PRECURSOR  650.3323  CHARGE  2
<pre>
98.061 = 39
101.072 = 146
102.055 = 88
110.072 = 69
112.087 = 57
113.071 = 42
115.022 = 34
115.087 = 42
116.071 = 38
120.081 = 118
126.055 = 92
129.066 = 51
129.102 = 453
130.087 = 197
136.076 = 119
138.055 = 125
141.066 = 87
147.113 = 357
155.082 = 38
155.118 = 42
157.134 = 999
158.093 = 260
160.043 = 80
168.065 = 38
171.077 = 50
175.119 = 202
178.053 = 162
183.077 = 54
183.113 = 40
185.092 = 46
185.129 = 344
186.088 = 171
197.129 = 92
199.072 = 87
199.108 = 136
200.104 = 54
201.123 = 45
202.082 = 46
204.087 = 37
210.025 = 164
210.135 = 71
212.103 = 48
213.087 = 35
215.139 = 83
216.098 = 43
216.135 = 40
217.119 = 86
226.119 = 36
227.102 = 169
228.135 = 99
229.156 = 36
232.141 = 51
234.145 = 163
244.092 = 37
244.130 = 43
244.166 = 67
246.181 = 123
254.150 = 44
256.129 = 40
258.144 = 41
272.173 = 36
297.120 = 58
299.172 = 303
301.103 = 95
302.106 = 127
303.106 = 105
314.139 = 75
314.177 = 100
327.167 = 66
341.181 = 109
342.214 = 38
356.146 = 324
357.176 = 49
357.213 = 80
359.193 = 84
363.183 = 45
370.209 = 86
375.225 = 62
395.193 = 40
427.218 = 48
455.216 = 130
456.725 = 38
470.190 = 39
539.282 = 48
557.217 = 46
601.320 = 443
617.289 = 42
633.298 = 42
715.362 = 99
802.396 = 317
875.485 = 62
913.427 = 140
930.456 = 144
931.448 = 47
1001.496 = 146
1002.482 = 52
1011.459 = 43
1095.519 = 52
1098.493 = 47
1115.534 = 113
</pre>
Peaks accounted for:
| m/z | ion |
|---|---|
| 101.072 | Imm-Q |
| 102.055 | Imm-E |
| 129.102 | y1-H2O |
| 130.087 | y1-NH3 |
| 147.113 | y1 |
| 157.134 | a2 |
| 185.129 | b2 |
| 229.156 | y2-NH3 |
| 246.181 | y2 |
| 299.172 | b3 |
| 342.214 | a4 |
| 356.146 | int PEE |
| 357.213 | y3-H2O |
| 370.209 | b4 |
| 375.225 | y3 |
| 455.216 | int PEEV |
| 456.725 | y8-H2O²⁺ |
| 470.190 | int NPEE |
| 601.320 | y5 |
| 715.362 | y6 |
| 802.396 | y7 |
| 913.427 | y8-NH3 |
| 930.456 | y8 |
| 1001.496 | y9 |
| 1115.534 | y10 |
Possible identities: {"AINAQSNPEEVK": "99%"}
Modified residues: none; Elemental formula: C54H90N16O21; Calculated monoisotopic mass: 1298.6466 Da; Intensity explained: 49%; Bonds covered: 9 of 11; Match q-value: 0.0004; Order not fixed by the main ion series: A1-I2, P8-E9

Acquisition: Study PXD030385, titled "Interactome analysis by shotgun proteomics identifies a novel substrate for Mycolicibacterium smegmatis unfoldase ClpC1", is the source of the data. The material is from Mycolicibacterium smegmatis MC2 155. Sample conditions: strain: MC2155; treatment: anti-FLAG co-immunoprecipitation. Digestion protease: trypsin. Measurements were performed with Q Exactive as the instrument.